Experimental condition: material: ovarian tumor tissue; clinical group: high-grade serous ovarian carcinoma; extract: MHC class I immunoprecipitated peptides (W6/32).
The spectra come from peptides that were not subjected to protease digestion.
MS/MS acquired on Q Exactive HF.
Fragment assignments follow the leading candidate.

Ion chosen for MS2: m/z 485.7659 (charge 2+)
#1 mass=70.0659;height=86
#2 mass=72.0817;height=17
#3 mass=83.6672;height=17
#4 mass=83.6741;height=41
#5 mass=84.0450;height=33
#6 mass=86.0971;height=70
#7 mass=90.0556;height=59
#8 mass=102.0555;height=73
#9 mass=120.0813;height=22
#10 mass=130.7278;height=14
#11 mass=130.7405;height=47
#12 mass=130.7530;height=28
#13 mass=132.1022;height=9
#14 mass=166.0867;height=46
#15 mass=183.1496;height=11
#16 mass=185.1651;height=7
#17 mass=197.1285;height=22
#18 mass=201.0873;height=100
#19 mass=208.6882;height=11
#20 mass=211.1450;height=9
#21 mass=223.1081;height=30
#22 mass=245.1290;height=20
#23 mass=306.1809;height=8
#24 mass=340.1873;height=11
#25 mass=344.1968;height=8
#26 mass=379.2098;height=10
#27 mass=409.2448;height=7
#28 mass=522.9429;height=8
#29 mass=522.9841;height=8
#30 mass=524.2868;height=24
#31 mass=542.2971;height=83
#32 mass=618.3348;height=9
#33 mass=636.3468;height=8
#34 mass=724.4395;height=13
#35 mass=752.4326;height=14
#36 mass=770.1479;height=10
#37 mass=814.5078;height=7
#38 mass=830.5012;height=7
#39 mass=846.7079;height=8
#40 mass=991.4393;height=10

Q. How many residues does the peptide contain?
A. Length: 9 residues.

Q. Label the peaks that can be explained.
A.
90.0556 y1 +A
197.1285 b2 +VP
344.1968 b3 +F
542.2971 b5 +PT
752.4326 b7 +PL
201.0873 y2-H2O
524.2868 b5-H2O
724.4395 a7
183.1496 int(PL-CO)
211.1450 int(PL)
245.1290 int(PF)
340.1873 int(PLE)
409.2448 int(PTPL)
70.0659 P immonium
72.0817 V immonium
84.0450 E-H2O immonium
86.0971 L/I immonium
102.0555 E immonium
120.0813 F immonium

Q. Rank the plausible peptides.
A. VPFPTPLEA, probability 0.98

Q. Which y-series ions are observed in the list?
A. y1.

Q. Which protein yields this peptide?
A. EKC/KEOPS complex subunit LAGE3 (LAGE3, Q14657), residues 67 to 75.

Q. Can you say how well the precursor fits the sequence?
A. With a calculated m/z of 485.7658, the error comes to +0.1 ppm.

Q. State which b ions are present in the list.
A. b2, b3, b5 and b7.